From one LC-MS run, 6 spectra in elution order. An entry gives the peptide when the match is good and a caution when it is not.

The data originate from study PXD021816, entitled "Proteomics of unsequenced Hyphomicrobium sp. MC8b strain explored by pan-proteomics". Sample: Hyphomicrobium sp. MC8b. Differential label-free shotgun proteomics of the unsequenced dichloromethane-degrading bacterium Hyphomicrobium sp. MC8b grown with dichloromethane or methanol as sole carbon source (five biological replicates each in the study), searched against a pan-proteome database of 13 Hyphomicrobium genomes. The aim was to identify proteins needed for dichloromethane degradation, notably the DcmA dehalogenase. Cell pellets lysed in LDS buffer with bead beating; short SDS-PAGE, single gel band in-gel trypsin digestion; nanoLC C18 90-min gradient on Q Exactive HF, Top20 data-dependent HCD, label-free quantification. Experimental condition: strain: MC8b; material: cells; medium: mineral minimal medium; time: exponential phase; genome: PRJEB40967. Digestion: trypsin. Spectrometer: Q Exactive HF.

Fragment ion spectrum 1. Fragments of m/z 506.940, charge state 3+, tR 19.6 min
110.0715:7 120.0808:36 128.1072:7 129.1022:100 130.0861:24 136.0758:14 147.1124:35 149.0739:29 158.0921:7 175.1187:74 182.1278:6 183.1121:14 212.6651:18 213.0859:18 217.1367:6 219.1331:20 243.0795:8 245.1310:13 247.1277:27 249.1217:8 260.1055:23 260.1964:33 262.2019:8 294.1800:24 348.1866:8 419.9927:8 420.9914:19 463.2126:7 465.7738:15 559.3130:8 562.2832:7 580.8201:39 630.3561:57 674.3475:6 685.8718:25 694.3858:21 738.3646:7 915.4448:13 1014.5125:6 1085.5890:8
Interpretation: not identified

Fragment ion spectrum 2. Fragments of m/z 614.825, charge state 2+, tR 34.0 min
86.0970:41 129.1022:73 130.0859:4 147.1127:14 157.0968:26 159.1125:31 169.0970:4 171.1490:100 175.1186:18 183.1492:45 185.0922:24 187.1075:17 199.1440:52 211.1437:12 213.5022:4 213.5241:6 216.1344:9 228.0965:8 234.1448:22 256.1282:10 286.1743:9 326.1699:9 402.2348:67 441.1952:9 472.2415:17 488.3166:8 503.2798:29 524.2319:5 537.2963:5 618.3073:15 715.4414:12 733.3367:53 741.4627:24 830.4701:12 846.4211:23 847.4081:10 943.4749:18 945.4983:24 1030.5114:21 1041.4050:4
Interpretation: VVSPIDDTP[+15.9949]AAK (confidence 30%)
Labelled peaks:
mz,ion
86.0970,Imm-L/I
129.1022,y1-18
130.0859,y1-17
147.1127,y1
157.0968,int. SP-28
159.1125,int. VS-28
169.0970,int. VS-18
171.1490,a2
183.1492,int. PI-28
185.0922,int. SP
187.1075,int. VS
199.1440,b2
211.1437,int. PI
256.1282,int. P[+15.9949]AA
286.1743,b3
326.1699,int. PID
402.2348,y4
441.1952,int. PIDD
472.2415,y9^2
503.2798,y5
618.3073,y6
733.3367,y7
846.4211,y8
943.4749,y9
1030.5114,y10

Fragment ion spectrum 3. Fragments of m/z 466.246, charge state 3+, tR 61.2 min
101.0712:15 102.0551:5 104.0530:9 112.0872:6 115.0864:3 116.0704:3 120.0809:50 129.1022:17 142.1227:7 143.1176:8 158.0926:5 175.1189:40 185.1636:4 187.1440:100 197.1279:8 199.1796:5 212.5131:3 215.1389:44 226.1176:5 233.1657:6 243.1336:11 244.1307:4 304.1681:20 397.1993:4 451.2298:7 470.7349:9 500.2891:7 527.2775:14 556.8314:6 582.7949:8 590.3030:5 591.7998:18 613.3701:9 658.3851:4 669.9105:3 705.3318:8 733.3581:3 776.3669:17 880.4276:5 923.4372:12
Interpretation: TLELFADRFT[+27.9949]R (confidence 80%)
Labelled peaks:
mz,ion
102.0551,Imm-E
112.0872,Imm-R-17
120.0809,Imm-F
158.0926,y1-17
175.1189,y1
187.1440,a2
197.1279,b2-18
215.1389,b2
226.1176,y3^2
243.1336,int. LE
304.1681,y4^2
397.1993,y6^2
451.2298,y3
470.7349,y7^2
527.2775,y8^2
582.7949,y9-18^2
590.3030,y4-17
591.7998,y9^2
705.3318,y5-17
776.3669,y6-17
923.4372,y7-17

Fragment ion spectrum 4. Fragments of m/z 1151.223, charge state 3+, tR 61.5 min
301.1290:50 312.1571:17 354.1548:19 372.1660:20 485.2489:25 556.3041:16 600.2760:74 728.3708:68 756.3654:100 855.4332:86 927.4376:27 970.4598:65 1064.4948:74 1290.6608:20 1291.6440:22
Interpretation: LVDEDPSLTLEHN[+0.9840]ADMHQILLHGQGEMHLR picked at isotope +2 (confidence 45%) or LVDEDPSLTLEHNADMHQ[+0.9840]ILLHGQGEMHLR picked at isotope +2 (confidence 10%) or LVDEDPSLTLEHNADMHQILLHGQGEMHLR picked at isotope +3 (confidence 5%)
Labelled peaks under the best match:
mz,ion
927.4376,y8
970.4598,b9
1064.4948,y9
1290.6608,y11

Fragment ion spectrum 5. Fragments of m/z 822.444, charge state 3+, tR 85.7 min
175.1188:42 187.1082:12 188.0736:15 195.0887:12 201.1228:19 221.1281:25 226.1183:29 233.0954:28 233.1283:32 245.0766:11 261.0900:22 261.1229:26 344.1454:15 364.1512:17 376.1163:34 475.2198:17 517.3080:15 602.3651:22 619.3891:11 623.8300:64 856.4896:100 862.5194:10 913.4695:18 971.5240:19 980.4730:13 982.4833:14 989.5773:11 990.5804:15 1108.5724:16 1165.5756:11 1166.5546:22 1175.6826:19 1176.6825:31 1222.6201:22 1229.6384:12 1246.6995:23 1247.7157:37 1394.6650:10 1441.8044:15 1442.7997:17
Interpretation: LSLPYVDIDLLNHDPLEGLTAR picked at isotope +1 (confidence 90%)
Labelled peaks:
mz,ion
175.1188,y1
201.1228,b2
344.1454,int. DID
475.2198,int. PYVD
517.3080,y5
856.4896,y8
971.5240,y9
1108.5724,y10
1222.6201,y11

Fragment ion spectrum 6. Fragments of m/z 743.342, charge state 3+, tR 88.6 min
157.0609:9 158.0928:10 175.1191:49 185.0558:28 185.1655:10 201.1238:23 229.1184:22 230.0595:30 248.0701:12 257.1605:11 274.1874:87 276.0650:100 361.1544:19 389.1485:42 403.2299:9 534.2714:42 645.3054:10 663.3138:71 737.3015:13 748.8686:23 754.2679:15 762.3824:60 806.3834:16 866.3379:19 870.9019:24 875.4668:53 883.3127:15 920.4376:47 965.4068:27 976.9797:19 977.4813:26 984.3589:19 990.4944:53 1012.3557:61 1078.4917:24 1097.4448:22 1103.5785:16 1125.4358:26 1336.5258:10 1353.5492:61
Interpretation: C[+57.0215]DIVEDEELLDLVEMEVR, carrying a sodium ion in place of a proton (+21.982 Da) at an undetermined site (confidence 90%)
Labelled peaks:
mz,ion
158.0928,y1-17
175.1191,y1
201.1238,int. DI-28
229.1184,int. DI
248.0701,a2
257.1605,y2-17
274.1874,y2
276.0650,b2
361.1544,a3
389.1485,b3
403.2299,y3
534.2714,y4
645.3054,y5-18
663.3138,y5
754.2679,b6
762.3824,y6
806.3834,y13^2
870.9019,y14^2
875.4668,y7
883.3127,b7
920.4376,y15^2
976.9797,y16^2
977.4813,y16^2 isotope
984.3589,a8
990.4944,y8
1012.3557,b8
1097.4448,a9
1103.5785,y9
1125.4358,b9
1353.5492,b11